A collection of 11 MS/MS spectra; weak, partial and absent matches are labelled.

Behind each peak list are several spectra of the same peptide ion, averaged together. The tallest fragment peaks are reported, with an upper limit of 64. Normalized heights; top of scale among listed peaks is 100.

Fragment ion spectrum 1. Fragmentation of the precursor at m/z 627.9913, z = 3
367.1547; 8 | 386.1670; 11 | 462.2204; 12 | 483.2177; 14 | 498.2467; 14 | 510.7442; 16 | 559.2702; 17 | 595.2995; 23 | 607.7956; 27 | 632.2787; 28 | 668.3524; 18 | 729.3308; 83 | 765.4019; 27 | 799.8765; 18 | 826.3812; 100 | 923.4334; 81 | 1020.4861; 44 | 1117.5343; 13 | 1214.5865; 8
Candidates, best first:
1. AVIPATDPPPPPPPADDSK - 90%
Intensity explained: 88% | Order taken from the database: A1-I3, P4-D7, P14-K19
Fragment ions:
367.1547; 8 (none) | 386.1670; 11 (none) | 462.2204; 12 (y9++) | 483.2177; 14 (none) | 498.2467; 14 (none) | 510.7442; 16 (y10++) | 559.2702; 17 (y11++) | 595.2995; 23 (none) | 607.7956; 27 (y12++) | 632.2787; 28 (y6) | 668.3524; 18 (b7) | 729.3308; 83 (y7) | 765.4019; 27 (b8) | 799.8765; 18 (y16++) | 826.3812; 100 (y8) | 923.4334; 81 (y9) | 1020.4861; 44 (y10) | 1117.5343; 13 (y11) | 1214.5865; 8 (y12)

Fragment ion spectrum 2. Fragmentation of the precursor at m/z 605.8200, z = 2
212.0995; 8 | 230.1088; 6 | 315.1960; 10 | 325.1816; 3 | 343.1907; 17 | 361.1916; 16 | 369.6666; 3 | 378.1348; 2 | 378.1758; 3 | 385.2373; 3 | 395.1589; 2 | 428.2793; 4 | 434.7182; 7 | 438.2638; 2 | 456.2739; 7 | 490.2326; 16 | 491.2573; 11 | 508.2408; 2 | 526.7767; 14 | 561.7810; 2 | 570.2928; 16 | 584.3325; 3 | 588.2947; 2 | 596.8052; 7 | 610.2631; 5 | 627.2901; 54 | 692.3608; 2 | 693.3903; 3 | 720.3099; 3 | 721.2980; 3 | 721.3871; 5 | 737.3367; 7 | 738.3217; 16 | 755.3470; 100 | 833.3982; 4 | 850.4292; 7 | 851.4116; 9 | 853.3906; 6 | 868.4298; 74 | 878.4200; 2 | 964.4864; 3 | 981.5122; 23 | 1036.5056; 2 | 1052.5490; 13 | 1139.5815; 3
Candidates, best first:
1. ASALIQHEWR - 99%
Intensity explained: 94% | Order taken from the database: none
Fragment ions:
212.0995; 8 (b3-H2O) | 230.1088; 6 (b3) | 315.1960; 10 (a4) | 325.1816; 3 (b4-H2O) | 343.1907; 17 (b4) | 361.1916; 16 (y2) | 369.6666; 3 (y5-NH3++) | 378.1348; 2 (none) | 378.1758; 3 (y5++) | 385.2373; 3 (internal SALI) | 395.1589; 2 (internal QHE) | 428.2793; 4 (a5) | 434.7182; 7 (y6++) | 438.2638; 2 (b5-H2O) | 456.2739; 7 (b5) | 490.2326; 16 (y3) | 491.2573; 11 (y7++) | 508.2408; 2 (internal IQHE) | 526.7767; 14 (y8++) | 561.7810; 2 (y9-NH3++) | 570.2928; 16 (y9++) | 584.3325; 3 (b6) | 588.2947; 2 (none) | 596.8052; 7 (p-H2O++) | 610.2631; 5 (y4-NH3) | 627.2901; 54 (y4) | 692.3608; 2 (none) | 693.3903; 3 (a7) | 720.3099; 3 (none) | 721.2980; 3 (none) | 721.3871; 5 (b7) | 737.3367; 7 (y5-H2O) | 738.3217; 16 (y5-NH3) | 755.3470; 100 (y5) | 833.3982; 4 (b8-NH3) | 850.4292; 7 (b8) | 851.4116; 9 (none) | 853.3906; 6 (none) | 868.4298; 74 (y6) | 878.4200; 2 (none) | 964.4864; 3 (y7-NH3) | 981.5122; 23 (y7) | 1036.5056; 2 (b9) | 1052.5490; 13 (y8) | 1139.5815; 3 (y9)

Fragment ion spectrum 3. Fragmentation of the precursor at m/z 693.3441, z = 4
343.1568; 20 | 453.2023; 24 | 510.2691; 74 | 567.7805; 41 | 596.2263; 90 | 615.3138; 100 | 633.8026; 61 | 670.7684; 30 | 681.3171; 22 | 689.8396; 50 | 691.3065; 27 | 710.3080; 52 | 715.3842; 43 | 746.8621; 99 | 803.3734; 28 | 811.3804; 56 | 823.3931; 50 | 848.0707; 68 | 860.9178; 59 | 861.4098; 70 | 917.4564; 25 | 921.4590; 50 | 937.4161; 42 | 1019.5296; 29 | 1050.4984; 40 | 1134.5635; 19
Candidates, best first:
1. DLPYGYDILVENLMDPAHVPYAHK - 90%
Intensity explained: 72% | Order taken from the database: D1-L2, P3-I8, L13-M14, P16-V19, P20-K24
Fragment ions:
343.1568; 20 (internal VEN) | 453.2023; 24 (none) | 510.2691; 74 (y9++) | 567.7805; 41 (y10++) | 596.2263; 90 (internal PYGYD) | 615.3138; 100 (y5) | 633.8026; 61 (none) | 670.7684; 30 (none) | 681.3171; 22 (none) | 689.8396; 50 (y12++) | 691.3065; 27 (b6-H2O) | 710.3080; 52 (none) | 715.3842; 43 (none) | 746.8621; 99 (y13++) | 803.3734; 28 (none) | 811.3804; 56 (y14++) | 823.3931; 50 (none) | 848.0707; 68 (y22+++) | 860.9178; 59 (y15++) | 861.4098; 70 (y15++ isotope) | 917.4564; 25 (y16++) | 921.4590; 50 (none) | 937.4161; 42 (b8) | 1019.5296; 29 (y9) | 1050.4984; 40 (b9) | 1134.5635; 19 (y10)

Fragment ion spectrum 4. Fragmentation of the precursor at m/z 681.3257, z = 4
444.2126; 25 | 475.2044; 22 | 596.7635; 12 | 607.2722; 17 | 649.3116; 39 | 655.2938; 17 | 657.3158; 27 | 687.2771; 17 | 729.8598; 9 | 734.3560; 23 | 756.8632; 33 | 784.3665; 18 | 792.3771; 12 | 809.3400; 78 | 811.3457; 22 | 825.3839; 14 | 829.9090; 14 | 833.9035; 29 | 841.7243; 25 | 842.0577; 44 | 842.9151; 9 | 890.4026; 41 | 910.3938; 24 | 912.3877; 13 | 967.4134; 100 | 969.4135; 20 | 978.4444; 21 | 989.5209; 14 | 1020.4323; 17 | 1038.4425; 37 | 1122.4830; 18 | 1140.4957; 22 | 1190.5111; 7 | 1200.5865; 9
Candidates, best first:
1. AQAETGEIKGHYLNATAGTC(cam)EEMIK - 90%
Intensity explained: 61% | Order taken from the database: A1-Q2, A3-E7, I8-N14, E21-K25
Fragment ions:
444.2126; 25 (none) | 475.2044; 22 (y8-H2O++) | 596.7635; 12 (y11-H2O++) | 607.2722; 17 (none) | 649.3116; 39 (y5) | 655.2938; 17 (none) | 657.3158; 27 (none) | 687.2771; 17 (b7) | 729.8598; 9 (none) | 734.3560; 23 (none) | 756.8632; 33 (b14++) | 784.3665; 18 (none) | 792.3771; 12 (b15++) | 809.3400; 78 (y6) | 811.3457; 22 (none) | 825.3839; 14 (none) | 829.9090; 14 (none) | 833.9035; 29 (b16-H2O++) | 841.7243; 25 (y23+++) | 842.0577; 44 (y23+++ isotope) | 842.9151; 9 (b16++) | 890.4026; 41 (none) | 910.3938; 24 (y7) | 912.3877; 13 (none) | 967.4134; 100 (y8) | 969.4135; 20 (none) | 978.4444; 21 (none) | 989.5209; 14 (none) | 1020.4323; 17 (y9-H2O) | 1038.4425; 37 (y9) | 1122.4830; 18 (y10-NH3) | 1140.4957; 22 (none) | 1190.5111; 7 (none) | 1200.5865; 9 (none)

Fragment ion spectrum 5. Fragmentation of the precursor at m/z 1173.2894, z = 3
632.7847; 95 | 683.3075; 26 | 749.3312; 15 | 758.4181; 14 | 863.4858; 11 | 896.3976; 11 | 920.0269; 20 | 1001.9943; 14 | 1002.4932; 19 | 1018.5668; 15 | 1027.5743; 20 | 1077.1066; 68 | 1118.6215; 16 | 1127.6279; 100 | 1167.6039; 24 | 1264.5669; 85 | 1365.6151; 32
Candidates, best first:
1. DVSVPVVGGHAGITILPLLSQVTPPSSFTQDETR - 90%
Intensity explained: 100% | Order taken from the database: D1-L16, P17-L18, S20-Q21, P24-S27, T29-R34
Fragment ions:
632.7847; 95 (y11++) | 683.3075; 26 (y12++) | 749.3312; 15 (y6) | 758.4181; 14 (b16++) | 863.4858; 11 (b18++) | 896.3976; 11 (y7) | 920.0269; 20 (b19++) | 1001.9943; 14 (y18++) | 1002.4932; 19 (y18++ isotope) | 1018.5668; 15 (b21-H2O++) | 1027.5743; 20 (b21++) | 1077.1066; 68 (b22++) | 1118.6215; 16 (b23-H2O++) | 1127.6279; 100 (b23++) | 1167.6039; 24 (p-NH3+++) | 1264.5669; 85 (y11) | 1365.6151; 32 (y12)

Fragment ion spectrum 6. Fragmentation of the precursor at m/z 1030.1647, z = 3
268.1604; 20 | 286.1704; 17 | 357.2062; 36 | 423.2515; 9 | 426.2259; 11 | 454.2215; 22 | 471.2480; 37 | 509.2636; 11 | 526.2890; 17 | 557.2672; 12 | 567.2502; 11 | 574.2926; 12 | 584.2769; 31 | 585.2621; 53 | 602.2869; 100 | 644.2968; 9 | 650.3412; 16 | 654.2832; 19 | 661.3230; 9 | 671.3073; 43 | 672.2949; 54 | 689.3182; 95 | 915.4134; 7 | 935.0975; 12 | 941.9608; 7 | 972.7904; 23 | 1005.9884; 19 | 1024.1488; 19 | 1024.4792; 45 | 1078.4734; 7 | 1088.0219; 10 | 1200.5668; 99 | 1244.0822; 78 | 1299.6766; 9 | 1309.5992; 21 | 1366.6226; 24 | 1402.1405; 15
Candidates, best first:
1. ATIANMSPEYGATMGFFPVDHVTLDYLK - 90%
Intensity explained: 90% | Order taken from the database: A1-T2, P8-E9, G11-A12, T13-F17, P18-D25, Y26-K28
Fragment ions:
268.1604; 20 (b3-H2O) | 286.1704; 17 (b3) | 357.2062; 36 (b4) | 423.2515; 9 (y3) | 426.2259; 11 (none) | 454.2215; 22 (b5-NH3) | 471.2480; 37 (b5) | 509.2636; 11 (none) | 526.2890; 17 (none) | 557.2672; 12 (none) | 567.2502; 11 (none) | 574.2926; 12 (a6) | 584.2769; 31 (b6-H2O) | 585.2621; 53 (b6-NH3) | 602.2869; 100 (b6) | 644.2968; 9 (none) | 650.3412; 16 (y11++) | 654.2832; 19 (none) | 661.3230; 9 (a7) | 671.3073; 43 (b7-H2O) | 672.2949; 54 (b7-NH3) | 689.3182; 95 (b7) | 915.4134; 7 (b9) | 935.0975; 12 (y25+++) | 941.9608; 7 (y16++) | 972.7904; 23 (y26+++) | 1005.9884; 19 (y18++) | 1024.1488; 19 (p-H2O+++) | 1024.4792; 45 (p-NH3+++) | 1078.4734; 7 (b10) | 1088.0219; 10 (none) | 1200.5668; 99 (y21++) | 1244.0822; 78 (y22++) | 1299.6766; 9 (y11) | 1309.5992; 21 (y23++) | 1366.6226; 24 (y24++) | 1402.1405; 15 (y25++)

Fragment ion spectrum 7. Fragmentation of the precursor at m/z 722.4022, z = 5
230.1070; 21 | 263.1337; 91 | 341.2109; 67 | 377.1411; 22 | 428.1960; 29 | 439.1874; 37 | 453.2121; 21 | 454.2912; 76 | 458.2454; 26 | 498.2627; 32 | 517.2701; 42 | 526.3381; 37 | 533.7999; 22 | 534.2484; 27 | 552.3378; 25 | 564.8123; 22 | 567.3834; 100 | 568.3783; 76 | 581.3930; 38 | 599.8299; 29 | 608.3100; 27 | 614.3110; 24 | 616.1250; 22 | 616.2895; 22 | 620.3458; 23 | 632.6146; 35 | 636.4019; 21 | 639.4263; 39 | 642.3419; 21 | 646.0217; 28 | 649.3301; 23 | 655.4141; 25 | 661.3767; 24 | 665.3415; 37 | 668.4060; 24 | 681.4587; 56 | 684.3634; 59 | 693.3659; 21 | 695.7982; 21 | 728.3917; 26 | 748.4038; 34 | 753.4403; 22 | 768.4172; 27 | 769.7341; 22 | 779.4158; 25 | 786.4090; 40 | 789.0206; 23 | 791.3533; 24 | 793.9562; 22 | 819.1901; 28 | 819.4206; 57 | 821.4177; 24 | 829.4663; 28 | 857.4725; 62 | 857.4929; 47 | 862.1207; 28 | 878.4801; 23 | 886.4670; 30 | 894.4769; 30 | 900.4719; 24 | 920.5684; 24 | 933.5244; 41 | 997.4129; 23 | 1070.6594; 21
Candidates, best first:
1. DSHVPVLAPLPIGFAVFMVHLATIPVTGTGINPAR - 60%
Fragment ions:
230.1070; 21 (none) | 263.1337; 91 (none) | 341.2109; 67 (none) | 377.1411; 22 (none) | 428.1960; 29 (none) | 439.1874; 37 (b4) | 453.2121; 21 (none) | 454.2912; 76 (none) | 458.2454; 26 (none) | 498.2627; 32 (none) | 517.2701; 42 (none) | 526.3381; 37 (none) | 533.7999; 22 (none) | 534.2484; 27 (none) | 552.3378; 25 (none) | 564.8123; 22 (none) | 567.3834; 100 (none) | 568.3783; 76 (none) | 581.3930; 38 (none) | 599.8299; 29 (none) | 608.3100; 27 (none) | 614.3110; 24 (none) | 616.1250; 22 (none) | 616.2895; 22 (none) | 620.3458; 23 (b12++) | 632.6146; 35 (none) | 636.4019; 21 (none) | 639.4263; 39 (none) | 642.3419; 21 (none) | 646.0217; 28 (none) | 649.3301; 23 (none) | 655.4141; 25 (none) | 661.3767; 24 (none) | 665.3415; 37 (none) | 668.4060; 24 (none) | 681.4587; 56 (none) | 684.3634; 59 (y14++) | 693.3659; 21 (none) | 695.7982; 21 (none) | 728.3917; 26 (y7) | 748.4038; 34 (b7) | 753.4403; 22 (none) | 768.4172; 27 (none) | 769.7341; 22 (none) | 779.4158; 25 (none) | 786.4090; 40 (none) | 789.0206; 23 (none) | 791.3533; 24 (none) | 793.9562; 22 (none) | 819.1901; 28 (none) | 819.4206; 57 (b8) | 821.4177; 24 (none) | 829.4663; 28 (none) | 857.4725; 62 (none) | 857.4929; 47 (none) | 862.1207; 28 (none) | 878.4801; 23 (none) | 886.4670; 30 (y9) | 894.4769; 30 (none) | 900.4719; 24 (none) | 920.5684; 24 (none) | 933.5244; 41 (none) | 997.4129; 23 (none) | 1070.6594; 21 (none)

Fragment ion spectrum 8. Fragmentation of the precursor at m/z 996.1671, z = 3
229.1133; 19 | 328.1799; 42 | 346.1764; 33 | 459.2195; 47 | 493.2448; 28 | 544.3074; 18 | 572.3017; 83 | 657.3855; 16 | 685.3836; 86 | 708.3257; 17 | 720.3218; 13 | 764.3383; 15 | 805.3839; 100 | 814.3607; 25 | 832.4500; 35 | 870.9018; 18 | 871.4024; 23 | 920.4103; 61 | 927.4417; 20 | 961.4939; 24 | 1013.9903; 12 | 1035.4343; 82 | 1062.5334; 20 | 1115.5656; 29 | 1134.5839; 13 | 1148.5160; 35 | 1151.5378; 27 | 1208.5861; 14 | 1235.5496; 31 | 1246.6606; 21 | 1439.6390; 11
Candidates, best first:
1. DLVMLLFETALLTSGFSLDDPNTFGNR - 99%
Intensity explained: 95% | Order taken from the database: D1-L2, T13-S14, G15-F16, N22-T23, G25-R27
Fragment ions:
229.1133; 19 (b2) | 328.1799; 42 (b3) | 346.1764; 33 (y3) | 459.2195; 47 (b4) | 493.2448; 28 (y4) | 544.3074; 18 (a5) | 572.3017; 83 (b5) | 657.3855; 16 (a6) | 685.3836; 86 (b6) | 708.3257; 17 (y6) | 720.3218; 13 (y13++) | 764.3383; 15 (none) | 805.3839; 100 (y7) | 814.3607; 25 (y15++) | 832.4500; 35 (b7) | 870.9018; 18 (y16++) | 871.4024; 23 (y16++ isotope) | 920.4103; 61 (y8) | 927.4417; 20 (y17++) | 961.4939; 24 (b8) | 1013.9903; 12 (none) | 1035.4343; 82 (y9) | 1062.5334; 20 (b9) | 1115.5656; 29 (b10-H2O) | 1134.5839; 13 (none) | 1148.5160; 35 (y10) | 1151.5378; 27 (y21++) | 1208.5861; 14 (none) | 1235.5496; 31 (y11) | 1246.6606; 21 (b11) | 1439.6390; 11 (y13)

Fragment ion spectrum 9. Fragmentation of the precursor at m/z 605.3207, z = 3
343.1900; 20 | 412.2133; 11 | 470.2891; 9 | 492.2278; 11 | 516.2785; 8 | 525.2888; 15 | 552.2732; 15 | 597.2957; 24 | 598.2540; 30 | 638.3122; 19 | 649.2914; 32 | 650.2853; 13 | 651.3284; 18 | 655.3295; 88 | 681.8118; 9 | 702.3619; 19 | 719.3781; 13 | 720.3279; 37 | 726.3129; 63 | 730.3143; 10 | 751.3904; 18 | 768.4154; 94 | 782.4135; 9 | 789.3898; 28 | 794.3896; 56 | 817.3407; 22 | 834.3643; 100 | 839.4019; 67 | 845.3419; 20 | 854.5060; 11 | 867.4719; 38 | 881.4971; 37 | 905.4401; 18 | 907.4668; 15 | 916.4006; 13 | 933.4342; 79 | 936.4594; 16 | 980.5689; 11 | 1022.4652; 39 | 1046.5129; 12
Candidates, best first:
1. DLKPSNLLVNANC(cam)DLK - 90%
Intensity explained: 53% | Order taken from the database: D1-N6, N12-K16
Fragment ions:
343.1900; 20 (none) | 412.2133; 11 (internal PSNL) | 470.2891; 9 (none) | 492.2278; 11 (none) | 516.2785; 8 (none) | 525.2888; 15 (internal PSNLL) | 552.2732; 15 (none) | 597.2957; 24 (none) | 598.2540; 30 (none) | 638.3122; 19 (b6-NH3) | 649.2914; 32 (y5) | 650.2853; 13 (y5 isotope) | 651.3284; 18 (none) | 655.3295; 88 (b6) | 681.8118; 9 (none) | 702.3619; 19 (none) | 719.3781; 13 (none) | 720.3279; 37 (y6) | 726.3129; 63 (none) | 730.3143; 10 (none) | 751.3904; 18 (b7-NH3) | 768.4154; 94 (b7) | 782.4135; 9 (none) | 789.3898; 28 (none) | 794.3896; 56 (none) | 817.3407; 22 (y7-NH3) | 834.3643; 100 (y7) | 839.4019; 67 (none) | 845.3419; 20 (none) | 854.5060; 11 (none) | 867.4719; 38 (none) | 881.4971; 37 (b8) | 905.4401; 18 (none) | 907.4668; 15 (p++) | 916.4006; 13 (y8-NH3) | 933.4342; 79 (y8) | 936.4594; 16 (none) | 980.5689; 11 (b9) | 1022.4652; 39 (none) | 1046.5129; 12 (y9)

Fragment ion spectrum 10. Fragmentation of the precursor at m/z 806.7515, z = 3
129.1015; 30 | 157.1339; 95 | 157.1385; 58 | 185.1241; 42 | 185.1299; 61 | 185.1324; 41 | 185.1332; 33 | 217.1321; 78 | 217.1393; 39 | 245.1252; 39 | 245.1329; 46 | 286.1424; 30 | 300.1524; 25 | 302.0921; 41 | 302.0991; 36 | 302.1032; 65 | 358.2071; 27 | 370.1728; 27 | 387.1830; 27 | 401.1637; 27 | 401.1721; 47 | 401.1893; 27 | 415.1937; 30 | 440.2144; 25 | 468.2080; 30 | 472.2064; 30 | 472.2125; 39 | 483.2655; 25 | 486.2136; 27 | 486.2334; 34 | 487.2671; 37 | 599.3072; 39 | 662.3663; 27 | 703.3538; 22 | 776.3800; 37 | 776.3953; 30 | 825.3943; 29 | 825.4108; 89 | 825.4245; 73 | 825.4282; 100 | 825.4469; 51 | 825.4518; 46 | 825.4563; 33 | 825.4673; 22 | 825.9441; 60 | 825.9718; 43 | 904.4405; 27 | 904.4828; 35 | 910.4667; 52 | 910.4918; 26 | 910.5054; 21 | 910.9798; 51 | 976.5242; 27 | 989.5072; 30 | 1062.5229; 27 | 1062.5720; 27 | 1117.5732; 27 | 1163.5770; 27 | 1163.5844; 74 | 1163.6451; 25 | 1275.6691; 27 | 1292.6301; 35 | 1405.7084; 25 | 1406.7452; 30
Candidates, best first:
1. ALADDIGIPFLETSAKDATNVEK - 99%
Intensity explained: 37% | Order taken from the database: A1-L2, A3-D5, G7-I8, P9-F10, S14-A15, D17-T19, N20-K23
Fragment ions:
129.1015; 30 (y1-H2O) | 157.1339; 95 (a2) | 157.1385; 58 (none) | 185.1241; 42 (none) | 185.1299; 61 (b2) | 185.1324; 41 (none) | 185.1332; 33 (none) | 217.1321; 78 (none) | 217.1393; 39 (none) | 245.1252; 39 (none) | 245.1329; 46 (y4++) | 286.1424; 30 (internal DIG) | 300.1524; 25 (internal LAD) | 302.0921; 41 (none) | 302.0991; 36 (internal ADD) | 302.1032; 65 (none) | 358.2071; 27 (y3-NH3) | 370.1728; 27 (none) | 387.1830; 27 (none) | 401.1637; 27 (internal DDIG) | 401.1721; 47 (none) | 401.1893; 27 (none) | 415.1937; 30 (none) | 440.2144; 25 (none) | 468.2080; 30 (b5-H2O) | 472.2064; 30 (none) | 472.2125; 39 (none) | 483.2655; 25 (none) | 486.2136; 27 (b5) | 486.2334; 34 (none) | 487.2671; 37 (none) | 599.3072; 39 (b6) | 662.3663; 27 (none) | 703.3538; 22 (y13++) | 776.3800; 37 (y7) | 776.3953; 30 (none) | 825.3943; 29 (none) | 825.4108; 89 (none) | 825.4245; 73 (y15++) | 825.4282; 100 (none) | 825.4469; 51 (none) | 825.4518; 46 (none) | 825.4563; 33 (none) | 825.4673; 22 (none) | 825.9441; 60 (none) | 825.9718; 43 (none) | 904.4405; 27 (none) | 904.4828; 35 (y8) | 910.4667; 52 (y17++) | 910.4918; 26 (none) | 910.5054; 21 (none) | 910.9798; 51 (y17++ isotope) | 976.5242; 27 (none) | 989.5072; 30 (none) | 1062.5229; 27 (y10) | 1062.5720; 27 (none) | 1117.5732; 27 (y21++) | 1163.5770; 27 (none) | 1163.5844; 74 (y11) | 1163.6451; 25 (none) | 1275.6691; 27 (none) | 1292.6301; 35 (y12) | 1405.7084; 25 (y13) | 1406.7452; 30 (none)

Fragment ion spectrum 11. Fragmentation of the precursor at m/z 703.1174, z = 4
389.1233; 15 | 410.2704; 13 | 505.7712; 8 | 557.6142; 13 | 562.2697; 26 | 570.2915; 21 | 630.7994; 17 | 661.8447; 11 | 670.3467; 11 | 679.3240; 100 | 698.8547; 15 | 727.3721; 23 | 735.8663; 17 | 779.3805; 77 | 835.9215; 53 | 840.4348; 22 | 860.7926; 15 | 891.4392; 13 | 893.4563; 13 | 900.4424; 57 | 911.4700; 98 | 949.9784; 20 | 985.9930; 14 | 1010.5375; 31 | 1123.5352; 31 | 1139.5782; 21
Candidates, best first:
1. DDGTLKPLAVELSLPHPDGQQHGAVSK - 90%
Intensity explained: 92% | Order taken from the database: D1-T4, L5-L8, P17-D18, G19-K27
Fragment ions:
389.1233; 15 (b4) | 410.2704; 13 (internal KPLA) | 505.7712; 8 (b10++) | 557.6142; 13 (y16+++) | 562.2697; 26 (y11++) | 570.2915; 21 (b11++) | 630.7994; 17 (y12++) | 661.8447; 11 (none) | 670.3467; 11 (b13++) | 679.3240; 100 (y13++) | 698.8547; 15 (p-NH3++++) | 727.3721; 23 (none) | 735.8663; 17 (y14++) | 779.3805; 77 (y15++) | 835.9215; 53 (y16++) | 840.4348; 22 (b8) | 860.7926; 15 (none) | 891.4392; 13 (y17-H2O++) | 893.4563; 13 (b9-H2O) | 900.4424; 57 (y17++) | 911.4700; 98 (b9) | 949.9784; 20 (b18++) | 985.9930; 14 (none) | 1010.5375; 31 (b10) | 1123.5352; 31 (y11) | 1139.5782; 21 (b11)

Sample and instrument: Species: Zea mays. The experiment used CID for fragmentation.